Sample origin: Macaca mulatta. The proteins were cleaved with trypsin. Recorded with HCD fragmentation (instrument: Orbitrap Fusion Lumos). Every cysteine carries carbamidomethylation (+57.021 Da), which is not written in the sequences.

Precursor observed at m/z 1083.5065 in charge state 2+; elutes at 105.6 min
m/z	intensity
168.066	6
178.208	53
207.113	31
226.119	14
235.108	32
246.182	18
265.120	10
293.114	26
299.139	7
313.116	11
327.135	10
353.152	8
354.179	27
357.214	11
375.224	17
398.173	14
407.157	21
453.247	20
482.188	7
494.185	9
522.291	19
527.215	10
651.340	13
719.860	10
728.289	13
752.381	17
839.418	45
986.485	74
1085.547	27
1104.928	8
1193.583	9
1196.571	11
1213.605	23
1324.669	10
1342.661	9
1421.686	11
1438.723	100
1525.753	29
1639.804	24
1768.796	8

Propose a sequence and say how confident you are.
AYYENSPQQVFSTEFEVK
ID confidence: 99%
Runners-up: n/a

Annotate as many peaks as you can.
207.113 -> a2, 226.119 -> internal-PQ, 235.108 -> b2, 246.182 -> y2, 265.120 -> internal-YE-CO, 293.114 -> internal-YE, 299.139 -> internal-YY-CO, 327.135 -> internal-YY, 354.179 -> internal-PQQ, 357.214 -> y3-H2O, 375.224 -> y3, 398.173 -> b3, 407.157 -> internal-YEN, 453.247 -> internal-PQQV, 522.291 -> y4, 527.215 -> b4, 651.340 -> y5, 719.860 -> y12 2+, 728.289 -> b6, 752.381 -> y6, 839.418 -> y7, 986.485 -> y8, 1085.547 -> y9, 1196.571 -> y10-NH3, 1213.605 -> y10, 1421.686 -> y12-NH3, 1438.723 -> y12, 1525.753 -> y13, 1639.804 -> y14

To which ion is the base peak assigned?
m/z 1438.723 is assigned as y12, that is, the last 12 residues (PQQVFSTEFEVK), charge 1+.

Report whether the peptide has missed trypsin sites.
No, none.

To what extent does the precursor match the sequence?
The calculated m/z comes out at 1083.5049, for an error of +1.4 ppm.

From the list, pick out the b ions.
b2, b3, b4 and b6.